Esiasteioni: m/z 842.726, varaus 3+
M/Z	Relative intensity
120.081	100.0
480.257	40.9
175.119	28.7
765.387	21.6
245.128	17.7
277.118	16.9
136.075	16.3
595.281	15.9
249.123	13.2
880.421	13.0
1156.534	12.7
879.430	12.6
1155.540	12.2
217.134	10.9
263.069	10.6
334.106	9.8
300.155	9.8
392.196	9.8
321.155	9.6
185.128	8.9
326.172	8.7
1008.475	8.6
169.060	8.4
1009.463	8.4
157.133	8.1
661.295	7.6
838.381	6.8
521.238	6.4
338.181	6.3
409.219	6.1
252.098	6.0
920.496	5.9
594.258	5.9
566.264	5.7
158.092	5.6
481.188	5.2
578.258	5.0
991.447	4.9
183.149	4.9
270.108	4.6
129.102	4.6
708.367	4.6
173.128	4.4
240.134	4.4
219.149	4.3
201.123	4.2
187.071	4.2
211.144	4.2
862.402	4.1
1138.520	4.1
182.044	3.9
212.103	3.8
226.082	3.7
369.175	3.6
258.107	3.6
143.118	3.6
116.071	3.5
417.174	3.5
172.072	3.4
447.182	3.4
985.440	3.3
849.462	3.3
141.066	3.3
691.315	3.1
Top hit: IADM(+15.99)FPFFEGTVFENGIDAAYR - 0.99
Modified residues: oxidation on M4; Calculated mass: 2525.1573 Da; Explained intensity: 79%; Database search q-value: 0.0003; Residues the ladder does not order: I1-A2, M4-F5, E9-V12
Peaks accounted for: 120.081 imm(F), 136.075 imm(Y), 157.133 a2, 158.092 y1-NH3, 172.072 int(NG), 173.128 int(TV-CO), 175.119 y1, 185.128 b2, 187.071 int(AD), 201.123 int(TV), 217.134 int(FP-CO), 245.128 int(FP), 249.123 int(FE-CO), 258.107 int(DAA), 263.069 int(DM(+15.99)), 277.118 int(FE), 300.155 b3, 321.155 y2-NH3, 334.106 int(ADM(+15.99)), 338.181 y2, 392.196 y3-NH3, 409.219 y3, 480.257 y4, 521.238 int(PFFE), 566.264 a5, 578.258 y5-NH3, 594.258 b5, 595.281 y5, 691.315 b6, 708.367 y6, 765.387 y7, 838.381 b7, 862.402 y8-NH3, 879.430 y8, 985.440 b8, 991.447 y9-NH3, 1008.475 y9, 1138.520 y10-NH3, 1155.540 y10, 1156.534 y10 M+1

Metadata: The protease here was trypsin. Fragmentation = HCD.